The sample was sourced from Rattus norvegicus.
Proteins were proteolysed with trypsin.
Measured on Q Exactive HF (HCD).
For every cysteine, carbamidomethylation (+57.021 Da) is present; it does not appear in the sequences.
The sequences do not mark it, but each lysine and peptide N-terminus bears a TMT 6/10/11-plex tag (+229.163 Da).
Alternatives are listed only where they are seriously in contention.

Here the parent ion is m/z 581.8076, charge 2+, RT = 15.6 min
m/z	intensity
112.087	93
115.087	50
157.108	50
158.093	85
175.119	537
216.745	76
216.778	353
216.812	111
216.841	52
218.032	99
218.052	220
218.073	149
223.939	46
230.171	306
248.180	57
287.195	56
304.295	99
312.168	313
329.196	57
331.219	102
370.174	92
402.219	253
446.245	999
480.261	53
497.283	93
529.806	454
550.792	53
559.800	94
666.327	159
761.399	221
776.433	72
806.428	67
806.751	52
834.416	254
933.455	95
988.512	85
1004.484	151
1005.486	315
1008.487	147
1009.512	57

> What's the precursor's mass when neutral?
1161.601 Da; that is (m/z − 1.00728) times 2.

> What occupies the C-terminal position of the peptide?
It is arginine (R).

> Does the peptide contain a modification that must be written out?
None.

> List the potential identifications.
1) GDYTPAPGR (fairly high)

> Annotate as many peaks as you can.
  175.119 y1+
  312.168 y3-NH3+
  230.171 cleaved tag
  834.416 b6+
  402.219 b2+
  761.399 y7+
  666.327 b4+
  497.283 y5+
  112.087 imm(R-NH3)
  158.093 y1-NH3+
  988.512 b8+
  806.428 a6+
  329.196 y3+
  287.195 b1+
  480.261 y5-NH3+
  157.108 y1-H2O+

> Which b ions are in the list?
b1, b2, b4, b6 and b8.

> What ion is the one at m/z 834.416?
m/z 834.416, ion b6+, the first 6 residues (GDYTPA), charge 1+.

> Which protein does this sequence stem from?
Rat MHC class I cell surface antigen mRNA (Q31265), residues 349 to 357; the same sequence is also encoded elsewhere (other genes: 11).